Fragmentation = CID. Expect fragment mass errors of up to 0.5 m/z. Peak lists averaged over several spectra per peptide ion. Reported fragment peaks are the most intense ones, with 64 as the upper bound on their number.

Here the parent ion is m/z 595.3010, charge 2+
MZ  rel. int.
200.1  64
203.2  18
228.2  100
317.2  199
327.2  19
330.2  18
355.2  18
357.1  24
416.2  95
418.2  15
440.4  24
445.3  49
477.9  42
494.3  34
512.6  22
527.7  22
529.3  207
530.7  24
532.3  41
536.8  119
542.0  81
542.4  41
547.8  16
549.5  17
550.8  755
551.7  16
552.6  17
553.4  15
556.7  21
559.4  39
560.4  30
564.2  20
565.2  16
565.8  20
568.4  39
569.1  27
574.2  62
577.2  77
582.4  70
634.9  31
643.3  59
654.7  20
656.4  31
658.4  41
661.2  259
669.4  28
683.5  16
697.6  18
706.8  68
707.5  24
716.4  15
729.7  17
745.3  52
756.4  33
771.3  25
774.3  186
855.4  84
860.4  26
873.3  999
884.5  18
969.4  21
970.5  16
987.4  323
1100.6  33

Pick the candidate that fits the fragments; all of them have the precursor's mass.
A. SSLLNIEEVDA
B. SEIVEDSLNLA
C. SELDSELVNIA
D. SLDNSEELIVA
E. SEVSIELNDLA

The answer is C. b and y ions matched to peaks: 1 for A, 7 for B, 15 for C, 1 for D and 3 for E.

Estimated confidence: 99%
Peak identities:
- 873.3: b8
- 987.4: b9
- 661.2: b6
- 529.3: y5
- 317.2: y3
- 774.3: b7
- 416.2: y4
- 855.4: b8-H2O
- 643.3: b6-H2O
- 745.3: y7
- 445.3: b4
- 658.4: y6
- 532.3: b5
- 756.4: b7-H2O
- 1100.6: b10
- 860.4: y8
- 969.4: b9-H2O